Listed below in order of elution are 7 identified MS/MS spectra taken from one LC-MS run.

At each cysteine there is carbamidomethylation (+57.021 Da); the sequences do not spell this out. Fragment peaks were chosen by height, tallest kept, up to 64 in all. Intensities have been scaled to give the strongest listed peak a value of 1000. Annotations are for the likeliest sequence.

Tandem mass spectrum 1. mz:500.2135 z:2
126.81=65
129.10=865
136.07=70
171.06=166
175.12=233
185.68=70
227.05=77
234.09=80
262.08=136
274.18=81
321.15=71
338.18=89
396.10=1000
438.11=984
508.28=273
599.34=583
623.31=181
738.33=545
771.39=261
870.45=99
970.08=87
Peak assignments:
- y6, 738.33
- y4, 508.28
- y1, 175.12
- y5, 623.31
- b2, 262.08
- y2, 338.18
- a2, 234.09
- y2-NH3, 321.15
- Imm-Y, 136.07
Match: TCDDGLYR
Confidence in the match: secure
Formula: C40H62N12O16S
Monoisotopic mass: 998.4127 Da
Matched intensity: 28%
Backbone bonds with an ion: 5 of 7
Order not shown by the fragments: T1-C2, G5-L6

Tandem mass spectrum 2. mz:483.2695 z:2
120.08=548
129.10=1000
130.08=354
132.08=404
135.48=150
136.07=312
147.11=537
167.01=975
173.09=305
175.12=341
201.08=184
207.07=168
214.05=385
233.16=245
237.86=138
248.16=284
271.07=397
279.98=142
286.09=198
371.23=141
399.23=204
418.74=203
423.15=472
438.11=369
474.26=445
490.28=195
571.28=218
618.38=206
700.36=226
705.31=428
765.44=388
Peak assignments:
- y1-H2O, 129.10
- Imm-F, 120.08
- y1, 147.11
- precursor-H2O 2+, 474.26
- y6, 765.44
- y1-NH3, 130.08
- a2, 173.09
- y2, 248.16
- b6-H2O, 700.36
- y5, 618.38
- y7 2+, 418.74
- y4, 490.28
- b2, 201.08
Match: EAFKELTK
Confidence in the match: secure
Formula: C44H72N10O14
Monoisotopic mass: 964.5229 Da
Matched intensity: 46%
Backbone bonds with an ion: 6 of 7
Order not shown by the fragments: E5-L6

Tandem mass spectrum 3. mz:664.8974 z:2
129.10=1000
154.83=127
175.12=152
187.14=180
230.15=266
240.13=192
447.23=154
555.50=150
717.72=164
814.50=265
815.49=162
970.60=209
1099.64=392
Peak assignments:
- y10, 1099.64
- b2, 230.15
- y7, 814.50
- y9, 970.60
- y1, 175.12
Match: TKEGVVLAVEKR
Confidence in the match: probable
Formula: C58H105N17O18
Monoisotopic mass: 1327.7823 Da
Matched intensity: 38%
Backbone bonds with an ion: 4 of 11
Order not shown by the fragments: T1-K2, G4-V5, V6-K11

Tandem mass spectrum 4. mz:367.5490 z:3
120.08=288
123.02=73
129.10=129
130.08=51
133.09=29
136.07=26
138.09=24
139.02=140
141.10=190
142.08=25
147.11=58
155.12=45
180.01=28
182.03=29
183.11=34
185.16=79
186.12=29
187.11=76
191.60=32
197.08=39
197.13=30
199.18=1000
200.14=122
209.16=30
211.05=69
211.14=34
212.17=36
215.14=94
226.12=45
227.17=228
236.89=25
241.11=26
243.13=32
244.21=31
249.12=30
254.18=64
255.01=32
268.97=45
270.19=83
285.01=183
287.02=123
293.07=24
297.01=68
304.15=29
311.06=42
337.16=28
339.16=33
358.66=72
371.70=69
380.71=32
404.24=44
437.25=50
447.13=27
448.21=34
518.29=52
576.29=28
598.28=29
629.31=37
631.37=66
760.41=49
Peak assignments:
- y1-H2O, 129.10
- a2, 200.14
- y6-H2O 2+, 371.70
- y5, 631.37
- y1, 147.11
- y4, 518.29
- y1-NH3, 130.08
- y7 2+, 437.25
- y6, 760.41
- y3, 404.24
- y6 2+, 380.71
Match: NILEINKEK
Confidence in the match: probable
Formula: C48H85N13O16
Monoisotopic mass: 1099.6237 Da
Matched intensity: 16%
Backbone bonds with an ion: 6 of 8
Order not shown by the fragments: N1-I2, K7-E8

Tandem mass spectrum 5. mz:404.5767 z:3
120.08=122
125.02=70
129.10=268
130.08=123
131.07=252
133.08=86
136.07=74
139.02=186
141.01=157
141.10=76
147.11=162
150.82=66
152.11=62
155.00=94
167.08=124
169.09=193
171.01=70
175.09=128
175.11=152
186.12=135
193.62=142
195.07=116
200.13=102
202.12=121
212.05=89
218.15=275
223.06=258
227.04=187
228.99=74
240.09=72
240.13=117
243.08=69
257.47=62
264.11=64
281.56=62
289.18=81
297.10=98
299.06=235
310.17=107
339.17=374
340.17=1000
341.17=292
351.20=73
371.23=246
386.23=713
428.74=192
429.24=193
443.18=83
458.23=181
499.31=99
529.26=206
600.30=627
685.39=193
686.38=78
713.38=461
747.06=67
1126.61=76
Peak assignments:
- y4, 386.23
- b6, 600.30
- b7, 713.38
- y2, 218.15
- y1-H2O, 129.10
- b5, 529.26
- a7, 685.39
- b4, 458.23
- y1, 147.11
- y4 2+, 193.62
- y1-NH3, 130.08
- int(PAA), 240.13
- y2-H2O, 200.13
- y5, 499.31
- y3, 289.18
Match: SRVDAAIIPAAK
Confidence in the match: probable
Formula: C53H94N16O16
Monoisotopic mass: 1210.7034 Da
Matched intensity: 37%
Backbone bonds with an ion: 8 of 11
Order not shown by the fragments: S1-D4

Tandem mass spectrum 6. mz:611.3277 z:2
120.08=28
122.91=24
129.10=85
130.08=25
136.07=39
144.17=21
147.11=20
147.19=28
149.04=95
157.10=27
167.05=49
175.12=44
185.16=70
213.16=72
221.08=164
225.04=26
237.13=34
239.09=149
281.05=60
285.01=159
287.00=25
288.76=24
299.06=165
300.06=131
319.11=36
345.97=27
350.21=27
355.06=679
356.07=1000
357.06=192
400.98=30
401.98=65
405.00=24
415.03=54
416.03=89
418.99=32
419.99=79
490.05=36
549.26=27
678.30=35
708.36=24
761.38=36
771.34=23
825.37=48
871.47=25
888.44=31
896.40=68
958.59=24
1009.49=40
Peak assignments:
- y1-H2O, 129.10
- b2, 213.16
- a2, 185.16
- y9, 896.40
- y8, 825.37
- y10, 1009.49
- y7, 678.30
- Imm-F, 120.08
- y6, 549.26
- y1-NH3, 130.08
- y1, 147.11
Match: VLLAFEGNGSSK
Confidence in the match: probable
Formula: C54H88N14O18
Monoisotopic mass: 1220.6401 Da
Matched intensity: 12%
Backbone bonds with an ion: 6 of 11
Order not shown by the fragments: V1-L2, G7-S11

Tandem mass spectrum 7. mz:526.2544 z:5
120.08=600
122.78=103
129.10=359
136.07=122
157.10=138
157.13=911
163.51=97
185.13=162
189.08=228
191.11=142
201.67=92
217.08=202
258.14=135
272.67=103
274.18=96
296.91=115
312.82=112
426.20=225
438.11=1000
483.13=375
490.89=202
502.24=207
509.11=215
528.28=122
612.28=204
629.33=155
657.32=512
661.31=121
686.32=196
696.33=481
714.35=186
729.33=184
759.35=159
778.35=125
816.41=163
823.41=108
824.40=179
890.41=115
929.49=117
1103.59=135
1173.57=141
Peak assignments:
- Imm-F, 120.08
- b6, 657.32
- y6-H2O, 696.33
- y11 2+, 612.28
- y6, 714.35
- y13 2+, 729.33
- a6, 629.33
- b5, 528.28
- y2, 274.18
Match: SRLGNELSESPSFSDGLHSSEHVR
Confidence in the match: probable
Formula: C109H171N35O41
Monoisotopic mass: 2626.2372 Da
Matched intensity: 27%
Backbone bonds with an ion: 6 of 23
Order not shown by the fragments: S1-N5, L7-P11, S12-F13, S14-H18, S19-H22, V23-R24

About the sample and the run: The specimen is from Arabidopsis thaliana. The proteins were cleaved with trypsin. Mass spectrometer Orbitrap Exploris 480, fragmentation HCD.